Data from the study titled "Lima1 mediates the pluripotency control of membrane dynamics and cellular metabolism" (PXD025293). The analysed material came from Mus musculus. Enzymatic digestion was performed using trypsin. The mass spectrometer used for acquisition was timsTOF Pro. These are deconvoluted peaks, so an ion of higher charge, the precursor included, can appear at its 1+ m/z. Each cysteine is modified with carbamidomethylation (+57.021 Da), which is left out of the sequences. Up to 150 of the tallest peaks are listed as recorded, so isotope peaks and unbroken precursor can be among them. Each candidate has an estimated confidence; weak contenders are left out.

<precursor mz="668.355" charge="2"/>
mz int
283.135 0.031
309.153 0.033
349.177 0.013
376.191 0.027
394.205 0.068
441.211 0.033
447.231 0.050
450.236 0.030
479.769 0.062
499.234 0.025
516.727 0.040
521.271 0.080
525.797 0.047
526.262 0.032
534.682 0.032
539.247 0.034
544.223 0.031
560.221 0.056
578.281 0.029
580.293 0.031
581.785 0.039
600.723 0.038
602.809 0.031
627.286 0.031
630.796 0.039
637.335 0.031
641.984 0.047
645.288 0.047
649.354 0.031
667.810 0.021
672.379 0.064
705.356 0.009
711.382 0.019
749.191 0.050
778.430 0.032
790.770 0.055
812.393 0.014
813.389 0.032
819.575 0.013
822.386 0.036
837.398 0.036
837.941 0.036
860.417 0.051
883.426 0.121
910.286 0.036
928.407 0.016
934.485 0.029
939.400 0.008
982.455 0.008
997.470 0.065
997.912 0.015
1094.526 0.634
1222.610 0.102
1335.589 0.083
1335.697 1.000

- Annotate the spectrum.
  y3+ +SSR = 349.177; y4+ +T = 450.236; y5+ +A = 521.271; y6+ +G = 578.281; y8+ +SF = 812.393; y9+ +A = 883.426; y10+ +N = 997.470; y10++ = 499.234; y11+ +P = 1094.526; y12+ +K = 1222.610; y11-NH3++ = 539.247; y12-H2O++ = 602.809; precursor+ = 1335.697

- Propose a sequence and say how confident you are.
  * LKPNASFGATSSR (almost certain)